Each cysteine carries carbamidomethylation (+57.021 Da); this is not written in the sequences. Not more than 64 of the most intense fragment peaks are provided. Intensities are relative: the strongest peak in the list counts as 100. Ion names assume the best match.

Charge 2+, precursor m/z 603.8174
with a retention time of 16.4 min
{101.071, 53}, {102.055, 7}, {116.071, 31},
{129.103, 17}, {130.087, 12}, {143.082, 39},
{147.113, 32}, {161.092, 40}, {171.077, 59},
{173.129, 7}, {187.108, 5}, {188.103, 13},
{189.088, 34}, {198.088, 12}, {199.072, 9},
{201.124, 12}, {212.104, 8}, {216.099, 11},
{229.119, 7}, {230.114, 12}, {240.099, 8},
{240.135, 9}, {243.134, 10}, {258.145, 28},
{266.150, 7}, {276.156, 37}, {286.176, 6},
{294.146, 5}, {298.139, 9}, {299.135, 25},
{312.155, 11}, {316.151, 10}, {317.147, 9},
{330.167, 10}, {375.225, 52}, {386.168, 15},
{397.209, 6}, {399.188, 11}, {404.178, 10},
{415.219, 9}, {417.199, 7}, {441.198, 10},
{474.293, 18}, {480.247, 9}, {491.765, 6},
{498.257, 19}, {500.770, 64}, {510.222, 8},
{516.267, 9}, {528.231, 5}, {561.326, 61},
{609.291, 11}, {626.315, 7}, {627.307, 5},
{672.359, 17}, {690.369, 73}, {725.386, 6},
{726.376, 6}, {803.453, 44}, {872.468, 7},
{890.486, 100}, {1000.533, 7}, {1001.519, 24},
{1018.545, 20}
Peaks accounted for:
y1	147.113
y2	276.156
y3	375.225
y4	474.293
y5	561.326
y6	690.369
y7	803.453
y8	890.486
y9	1018.545
b2	189.088
b3	317.147
b4	404.178
y1-H2O	129.103
y1-NH3	130.087
y2-H2O	258.145
y6-H2O	672.359
y8-H2O	872.468
y9-H2O	1000.533
y9-NH3	1001.519
y9-H2O++	500.770
b2-H2O	171.077
b3-H2O	299.135
b4-H2O	386.168
a2	161.092
internal-SL-CO	173.129
internal-SV	187.108
internal-QS-CO	188.103
internal-QS-H2O	198.088
internal-SL	201.124
internal-TQ-H2O	212.104
internal-QS	216.099
internal-VE	229.119
internal-TQ	230.114
internal-LE	243.134
internal-SVV	286.176
internal-ESV-H2O	298.139
internal-SLE-H2O	312.155
internal-ESV	316.151
internal-SLE	330.167
internal-ESVV	415.219
internal-SLES	417.199
Q immonium	101.071
E immonium	102.055
Possible peptides:
1. STQSLESVVEK [near certain, 99%]
Mods: none; Molecular formula: C50H87N13O21; Intensity explained: 82%; Cleavages seen: 9 of 10; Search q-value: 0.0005; Order taken from the database: S1-T2

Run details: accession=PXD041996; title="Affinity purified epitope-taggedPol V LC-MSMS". Source organism: Arabidopsis thaliana. Recorded for this sample: strain: T87 cell line; material: cultured cells; genotype: stably expressing 3xFLAG-10xHis-NRPE1 and GFP; extract: anti-FLAG affinity purified Pol V complex; medium: JPL3 medium. Digestion enzyme: trypsin. Instrument = Q Exactive; fragmentation = HCD.